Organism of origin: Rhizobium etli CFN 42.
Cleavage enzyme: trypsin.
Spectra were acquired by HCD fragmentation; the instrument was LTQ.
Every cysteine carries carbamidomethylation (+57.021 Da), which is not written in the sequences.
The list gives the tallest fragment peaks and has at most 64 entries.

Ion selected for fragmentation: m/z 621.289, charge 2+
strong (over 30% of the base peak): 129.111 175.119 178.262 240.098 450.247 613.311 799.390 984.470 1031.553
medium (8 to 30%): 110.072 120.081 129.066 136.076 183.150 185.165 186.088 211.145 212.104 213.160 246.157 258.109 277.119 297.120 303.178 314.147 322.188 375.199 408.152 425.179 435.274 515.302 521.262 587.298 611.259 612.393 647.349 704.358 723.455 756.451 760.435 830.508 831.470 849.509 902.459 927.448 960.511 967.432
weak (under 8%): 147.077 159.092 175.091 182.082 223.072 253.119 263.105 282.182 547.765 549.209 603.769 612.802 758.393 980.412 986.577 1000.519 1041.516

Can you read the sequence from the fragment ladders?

The neutral mass of the precursor (m/z 621.289, 2+) is 1240.563 Da.

y series, reading in from the C-terminus, initial value water plus a proton (19.018):
y1 175.119: +156.101 = R
y2 303.178: +128.059 = Q
y3 450.247: +147.069 = F
y4 613.311: +163.064 = Y
y5 799.390: +186.079 = W
y6 927.448: +128.058 = Q
y7 984.470: +57.022 = G
Beyond the last y ion, up to the whole peptide (MH+): 257.10 = a gap that may be A + W, or C(+57.02) + P, or E + Q (this step gives no order)

What the steps support is [gap 257.10]GQWYFQR; they leave the rest open.

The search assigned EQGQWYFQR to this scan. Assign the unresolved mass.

EQ accounts for the 257.10 gap (calc. 257.101).
Total: 1240.563 Da calculated, 1240.563 Da from the precursor.

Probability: 99%
What each peak is: 120.081 F immonium, 136.076 Y immonium, 159.092 W immonium, 175.119 y1, 186.088 int. QG, 240.098 b2-H2O, 258.109 b2, 297.120 b3-H2O, 303.178 y2, 314.147 int. QGQ, 425.179 b4-H2O, 450.247 y3, 611.259 b5-H2O, 613.311 y4, 799.390 y5, 927.448 y6, 984.470 y7